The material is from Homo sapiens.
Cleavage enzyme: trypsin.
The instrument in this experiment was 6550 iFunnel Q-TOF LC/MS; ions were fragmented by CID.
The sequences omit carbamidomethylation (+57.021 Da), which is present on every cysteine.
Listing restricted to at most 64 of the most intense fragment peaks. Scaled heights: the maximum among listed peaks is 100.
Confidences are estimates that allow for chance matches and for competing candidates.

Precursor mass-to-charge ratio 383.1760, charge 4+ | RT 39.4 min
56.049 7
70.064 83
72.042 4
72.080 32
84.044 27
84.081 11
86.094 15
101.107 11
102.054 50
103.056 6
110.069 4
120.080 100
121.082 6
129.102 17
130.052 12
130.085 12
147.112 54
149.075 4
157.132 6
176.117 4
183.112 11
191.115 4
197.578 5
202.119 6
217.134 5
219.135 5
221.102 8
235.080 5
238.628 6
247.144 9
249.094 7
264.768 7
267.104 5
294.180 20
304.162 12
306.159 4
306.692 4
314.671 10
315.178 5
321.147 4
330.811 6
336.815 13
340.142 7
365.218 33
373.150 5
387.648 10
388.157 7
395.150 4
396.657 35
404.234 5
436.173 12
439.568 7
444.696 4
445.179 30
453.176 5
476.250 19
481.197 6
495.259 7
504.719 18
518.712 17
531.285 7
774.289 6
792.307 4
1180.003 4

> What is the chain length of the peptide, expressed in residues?
Peptide length = 12 residues.

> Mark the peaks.
- 147.112: y1 +K
- 294.180: y2 +F
- 365.218: y3 +A
- 183.112: y3^2+
- 267.104: b2 +EH
- 792.307: b6
- 396.657: b6^2+
- 264.768: b6^3+
- 445.179: b7^2+ +P
- 518.712: b8^2+ +F
- 129.102: y1-H2O
- 130.085: y1-NH3
- 476.250: y4-H2O
- 238.628: y4-H2O^2+
- 249.094: b2-H2O
- 774.289: b6-H2O
- 387.648: b6-H2O^2+
- 436.173: b7-H2O^2+
- 102.054: a1
- 70.064: imm P
- 84.044: imm E-H2O
- 84.081: imm K-NH3
- 101.107: imm K
- 110.069: imm H
- 120.080: imm F
- 103.056: a1 isotope
- 121.082: imm F isotope

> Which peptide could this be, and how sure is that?
#1 EHWSHDPFEAFK (prob. 0.99)